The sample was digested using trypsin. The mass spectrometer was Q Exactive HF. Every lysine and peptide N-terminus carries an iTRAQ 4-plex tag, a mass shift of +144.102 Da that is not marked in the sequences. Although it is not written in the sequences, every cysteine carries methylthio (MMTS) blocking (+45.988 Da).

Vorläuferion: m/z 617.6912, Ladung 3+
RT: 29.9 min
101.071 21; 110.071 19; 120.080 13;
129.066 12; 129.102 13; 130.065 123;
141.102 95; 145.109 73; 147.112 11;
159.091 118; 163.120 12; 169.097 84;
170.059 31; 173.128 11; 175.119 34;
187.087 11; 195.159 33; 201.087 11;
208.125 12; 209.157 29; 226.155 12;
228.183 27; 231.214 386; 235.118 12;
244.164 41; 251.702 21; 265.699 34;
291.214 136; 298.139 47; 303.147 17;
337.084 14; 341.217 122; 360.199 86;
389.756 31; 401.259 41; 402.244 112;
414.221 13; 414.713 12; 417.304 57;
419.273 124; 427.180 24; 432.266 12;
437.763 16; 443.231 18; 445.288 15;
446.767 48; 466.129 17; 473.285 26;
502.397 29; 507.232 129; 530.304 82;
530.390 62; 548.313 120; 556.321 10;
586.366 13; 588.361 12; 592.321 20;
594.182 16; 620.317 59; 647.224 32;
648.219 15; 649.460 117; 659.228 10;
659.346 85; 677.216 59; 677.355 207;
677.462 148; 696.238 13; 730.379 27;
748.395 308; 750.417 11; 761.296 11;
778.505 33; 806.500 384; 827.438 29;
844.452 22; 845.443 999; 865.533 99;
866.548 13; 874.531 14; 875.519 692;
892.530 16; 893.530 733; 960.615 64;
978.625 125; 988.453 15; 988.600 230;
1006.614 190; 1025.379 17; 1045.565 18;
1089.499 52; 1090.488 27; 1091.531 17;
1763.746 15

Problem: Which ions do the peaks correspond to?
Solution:
y1: 291.214
y2: 419.273
y3: 548.313
y4: 677.355
y5: 748.395
y6: 845.443
y8: 1045.565
b1: 417.304
b1²⁺: 209.157
b2: 530.390
b2²⁺: 265.699
b3: 677.462
b4: 806.500
b5: 893.530
b6: 1006.614
y2-H2O: 401.259
y2-NH3: 402.244
y3-H2O: 530.304
y4-H2O: 659.346
y5-H2O: 730.379
y6-H2O: 827.438
y6-H2O²⁺: 414.221
y6-NH3²⁺: 414.713
b5-H2O: 875.519
b6-H2O: 988.600
a2: 502.397
a3: 649.460
a4: 778.505
a5: 865.533
a6: 978.625
int(PA-CO): 141.102
int(PA): 169.097
int(AE): 201.087
int(PAE): 298.139
int(PAEE): 427.180
imm Q: 101.071
imm F: 120.080
tag ion: 145.109

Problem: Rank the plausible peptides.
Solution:
- KIFESLPAEEQK (99%)